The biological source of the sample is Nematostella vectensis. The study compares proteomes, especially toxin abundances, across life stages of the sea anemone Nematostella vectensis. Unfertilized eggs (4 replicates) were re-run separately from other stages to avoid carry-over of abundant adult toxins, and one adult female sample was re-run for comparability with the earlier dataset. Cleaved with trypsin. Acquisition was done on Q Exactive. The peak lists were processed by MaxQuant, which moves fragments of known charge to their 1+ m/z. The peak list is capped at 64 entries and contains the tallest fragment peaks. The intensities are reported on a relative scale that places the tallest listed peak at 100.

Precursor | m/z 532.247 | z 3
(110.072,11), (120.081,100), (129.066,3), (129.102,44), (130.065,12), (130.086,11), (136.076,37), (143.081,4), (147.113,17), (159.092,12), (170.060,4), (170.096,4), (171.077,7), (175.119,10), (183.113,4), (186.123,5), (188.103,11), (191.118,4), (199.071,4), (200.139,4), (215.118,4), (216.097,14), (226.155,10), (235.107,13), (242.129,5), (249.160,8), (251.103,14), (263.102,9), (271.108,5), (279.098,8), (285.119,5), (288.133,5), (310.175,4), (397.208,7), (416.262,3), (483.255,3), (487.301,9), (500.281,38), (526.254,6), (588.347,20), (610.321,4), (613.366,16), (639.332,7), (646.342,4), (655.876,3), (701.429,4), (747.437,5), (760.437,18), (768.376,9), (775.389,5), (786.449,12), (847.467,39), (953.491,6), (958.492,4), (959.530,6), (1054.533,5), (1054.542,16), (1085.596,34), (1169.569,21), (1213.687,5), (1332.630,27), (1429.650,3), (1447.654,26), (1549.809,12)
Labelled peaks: y1 +K 147.11, y2 +Y 310.18, y3 +S 397.21, y4 +E 526.25, y5 +L 639.33, y6 +E 768.38, y8 +GK 953.49, y9 +T 1054.54, y10 +D 1169.57, y11 +Y 1332.63, y12 +D 1447.65, b2 +FD 263.10, y1-H2O 129.10, y1-NH3 130.09, y12-H2O 1429.65, a2 235.11, int(GK) 186.12, int(SY) 251.10, int(DY) 279.10, Imm-F 120.08, Imm-Y 136.08
Best hit: FDYDTGKELESYK
Confidence: almost certain
Mods: none | Formula: C72H103N15O26 | Calculated mass: 1593.7199 Da | Matched intensity: 49% | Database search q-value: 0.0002 | Source protein: Serine-threonine kinase receptor-associated protein (NEMVEDRAFT_v1g13494, A7SV44) | Organism: Nematostella vectensis | Neutral mass: 1593.719 Da | Stretches of unproven order: G6-K7